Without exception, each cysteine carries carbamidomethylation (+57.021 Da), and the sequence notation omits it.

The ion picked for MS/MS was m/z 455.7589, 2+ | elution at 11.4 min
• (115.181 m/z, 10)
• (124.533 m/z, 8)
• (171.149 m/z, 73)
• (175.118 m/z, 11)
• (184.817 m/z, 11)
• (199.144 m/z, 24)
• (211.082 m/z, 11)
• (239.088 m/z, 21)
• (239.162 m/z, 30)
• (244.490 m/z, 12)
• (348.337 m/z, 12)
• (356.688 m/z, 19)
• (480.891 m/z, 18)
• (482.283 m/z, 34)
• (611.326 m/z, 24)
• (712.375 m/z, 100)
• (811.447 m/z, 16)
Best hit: VVTEAVHR [99%]
Modified residues: none
Error: +0.0 ppm
Matched intensity: 69%
Bonds covered: 5 of 7
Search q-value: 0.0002
Organism: Vibrio cholerae
Measured neutral mass: 909.503 Da
Ions assigned: 171.15: a2; 175.12: y1; 199.14: b2; 356.69: y6²⁺; 482.28: y4; 611.33: y5; 712.38: y6; 811.45: y7

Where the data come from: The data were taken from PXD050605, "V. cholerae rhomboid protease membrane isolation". Taxon: Vibrio cholerae O1 biovar El Tor str. N16961. The sample: strain: N16961; material: membrane fraction; fraction: gel band 10. Cleaved with trypsin. Data acquired on Orbitrap Fusion Lumos.